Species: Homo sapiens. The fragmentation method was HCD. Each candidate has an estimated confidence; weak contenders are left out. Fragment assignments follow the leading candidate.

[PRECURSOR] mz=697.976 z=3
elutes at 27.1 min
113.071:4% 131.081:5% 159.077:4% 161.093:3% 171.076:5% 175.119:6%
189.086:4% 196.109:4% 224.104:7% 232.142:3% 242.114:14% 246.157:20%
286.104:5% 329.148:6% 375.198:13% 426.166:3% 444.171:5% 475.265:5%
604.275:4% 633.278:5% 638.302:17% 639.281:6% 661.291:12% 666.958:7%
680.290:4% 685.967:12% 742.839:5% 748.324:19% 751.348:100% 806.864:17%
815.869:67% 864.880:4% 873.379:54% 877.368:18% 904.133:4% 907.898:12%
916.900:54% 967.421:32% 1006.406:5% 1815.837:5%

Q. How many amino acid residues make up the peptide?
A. Residues: 19.

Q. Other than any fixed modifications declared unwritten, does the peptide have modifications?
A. No modifications to list.

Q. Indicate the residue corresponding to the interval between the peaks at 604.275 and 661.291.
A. Between the peaks lies a gap of 57.016, matching glycine (G), for which the residue mass is 57.021.

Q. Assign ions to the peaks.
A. 175.119 [y1 +R], 246.157 [y2 +A], 375.198 [y3 +E], 604.275 [y5 +ND], 661.291 [y6 +G], 748.324 [y7 +S], 877.368 [y8 +E], 1006.406 [y9 +E], 638.302 [y11++ +RI], 751.348 [y13++ +PE], 815.869 [y14++ +E], 873.379 [y15++ +D], 916.900 [y16++ +S], 967.421 [y17++ +T], 159.077 [b2 +GT], 742.839 [y13-NH3++], 806.864 [y14-H2O++], 864.880 [y15-NH3++], 907.898 [y16-H2O++], 242.114 [b3-H2O], 329.148 [b4-H2O], 444.171 [b5-H2O], 131.081 [a2], 161.093 [TS-CO internal], 171.076 [TS-H2O internal], 189.086 [TS internal]

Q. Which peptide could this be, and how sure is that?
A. GTTSDEPERIEESGNDEAR [firm]

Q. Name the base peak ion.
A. m/z 751.348 represents y13++, namely the last 13 residues (PERIEESGNDEAR), charge 2+.

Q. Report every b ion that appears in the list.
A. b2.

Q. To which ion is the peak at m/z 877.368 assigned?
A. m/z 877.368 is assigned as y8, that is, the last 8 residues (ESGNDEAR), charge 1+.

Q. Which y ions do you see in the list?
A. y1, y2, y3, y5, y6, y7, y8, y9, y11, y13, y14, y15, y16 and y17.